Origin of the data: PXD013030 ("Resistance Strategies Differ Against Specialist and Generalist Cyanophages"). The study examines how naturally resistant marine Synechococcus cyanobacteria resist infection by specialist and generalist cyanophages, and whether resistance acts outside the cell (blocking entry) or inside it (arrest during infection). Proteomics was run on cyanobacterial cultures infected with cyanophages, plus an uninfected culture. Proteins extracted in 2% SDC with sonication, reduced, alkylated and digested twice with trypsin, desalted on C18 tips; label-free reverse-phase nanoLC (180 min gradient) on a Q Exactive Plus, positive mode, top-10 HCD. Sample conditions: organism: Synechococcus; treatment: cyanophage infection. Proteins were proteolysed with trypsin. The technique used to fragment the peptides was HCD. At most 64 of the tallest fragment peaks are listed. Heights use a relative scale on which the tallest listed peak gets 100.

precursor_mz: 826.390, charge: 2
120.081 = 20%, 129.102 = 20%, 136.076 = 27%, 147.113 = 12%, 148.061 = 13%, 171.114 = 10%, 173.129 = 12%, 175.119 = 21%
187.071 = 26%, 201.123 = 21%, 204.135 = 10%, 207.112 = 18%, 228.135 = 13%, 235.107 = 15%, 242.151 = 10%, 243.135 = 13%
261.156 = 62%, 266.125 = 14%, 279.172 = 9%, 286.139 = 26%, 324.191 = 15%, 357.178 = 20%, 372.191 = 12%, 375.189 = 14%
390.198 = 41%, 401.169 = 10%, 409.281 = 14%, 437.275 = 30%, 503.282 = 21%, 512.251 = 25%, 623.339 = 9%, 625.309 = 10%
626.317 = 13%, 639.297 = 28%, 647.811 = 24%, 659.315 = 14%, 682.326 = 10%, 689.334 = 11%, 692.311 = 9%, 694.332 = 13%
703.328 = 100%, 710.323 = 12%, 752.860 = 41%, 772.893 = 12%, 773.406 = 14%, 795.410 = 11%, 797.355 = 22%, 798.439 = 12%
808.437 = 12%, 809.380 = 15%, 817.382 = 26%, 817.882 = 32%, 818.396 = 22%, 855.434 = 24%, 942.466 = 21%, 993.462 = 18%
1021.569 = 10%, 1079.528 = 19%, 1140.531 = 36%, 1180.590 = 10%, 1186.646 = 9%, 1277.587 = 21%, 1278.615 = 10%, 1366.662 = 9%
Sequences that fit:
#1 DAVDATHSPVFHQVE (almost certain)
Molecular formula: C72H106N20O25; Theoretical neutral mass: 1650.7638 Da; Share of listed intensity explained: 53%; Bonds covered: 12 of 14; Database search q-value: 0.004
Assignments: 120.081 = imm(F) | 148.061 = y1 | 171.114 = internal AV | 187.071 = b2 | 228.135 = internal QV | 266.125 = internal HQ | 286.139 = b3 | 357.178 = y3-18 | 375.189 = y3 | 401.169 = b4 | 512.251 = y4 | 626.317 = y11^2+ | 639.297 = b12^2+ | 659.315 = y5 | 692.311 = b7-18 | 694.332 = b13-18^2+ | 703.328 = b13^2+ | 710.323 = b7 | 752.860 = b14^2+ | 797.355 = b8 | 817.382 = precursor-18^2+ | 817.882 = precursor-17^2+ | 855.434 = y7 | 942.466 = y8 | 993.462 = b10 | 1079.528 = y9 | 1140.531 = b11 | 1180.590 = y10 | 1277.587 = b12 | 1366.662 = y12